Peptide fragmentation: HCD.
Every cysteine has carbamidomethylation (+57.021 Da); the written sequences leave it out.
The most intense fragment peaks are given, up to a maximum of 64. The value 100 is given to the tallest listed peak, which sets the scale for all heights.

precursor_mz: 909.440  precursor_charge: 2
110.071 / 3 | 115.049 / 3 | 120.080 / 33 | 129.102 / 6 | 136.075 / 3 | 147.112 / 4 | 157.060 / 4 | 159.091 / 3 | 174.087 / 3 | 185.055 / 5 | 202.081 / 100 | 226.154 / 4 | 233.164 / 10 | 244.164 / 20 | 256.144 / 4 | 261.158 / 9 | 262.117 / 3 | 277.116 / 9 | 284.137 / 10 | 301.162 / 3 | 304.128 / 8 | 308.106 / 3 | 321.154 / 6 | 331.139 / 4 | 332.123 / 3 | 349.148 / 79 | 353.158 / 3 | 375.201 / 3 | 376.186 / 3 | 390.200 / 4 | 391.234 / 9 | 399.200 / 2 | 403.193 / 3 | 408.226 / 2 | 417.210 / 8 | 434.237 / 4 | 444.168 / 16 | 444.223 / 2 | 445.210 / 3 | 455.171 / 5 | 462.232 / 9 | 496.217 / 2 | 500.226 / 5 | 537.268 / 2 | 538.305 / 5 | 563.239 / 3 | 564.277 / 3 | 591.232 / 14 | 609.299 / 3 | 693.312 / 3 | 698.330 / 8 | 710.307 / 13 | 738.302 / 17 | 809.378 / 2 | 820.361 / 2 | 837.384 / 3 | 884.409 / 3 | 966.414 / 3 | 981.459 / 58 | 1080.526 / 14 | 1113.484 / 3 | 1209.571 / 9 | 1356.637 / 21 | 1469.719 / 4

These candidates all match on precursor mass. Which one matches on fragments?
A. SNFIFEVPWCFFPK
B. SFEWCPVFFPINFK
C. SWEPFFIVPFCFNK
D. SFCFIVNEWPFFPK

Best fit: A
Count the b and y ions that match: 15 for A, 2 for B, 3 for C and 4 for D.

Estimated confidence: 99%
Explained peaks: immonium F 120.080, y1-H2O 129.102, y1 147.112, immonium W 159.091, a2 174.087, b2-NH3 185.055, b2 202.081, y2-H2O 226.154, int. FI-CO 233.164, y2 244.164, int. PW-CO 256.144, int. FI 261.158, int. NF 262.117, int. FE 277.116, int. PW 284.137, int. CF 308.106, a3 321.154, b3-H2O 331.139, b3-NH3 332.123, b3 349.148, int. NFI 375.201, int. FEV 376.186, int. IFE 390.200, y3 391.234, int. FIF 408.226, a4 434.237, int. PWC 444.168, b4-H2O 444.223, b4-NH3 445.210, int. CFF 455.171, b4 462.232, int. FIFE 537.268, y4 538.305, int. PWCF 591.232, b5 609.299, y5 698.330, int. PWCFF 738.302, y6 884.409, y7 981.459, y8 1080.526, y9 1209.571, y10 1356.637, y11 1469.719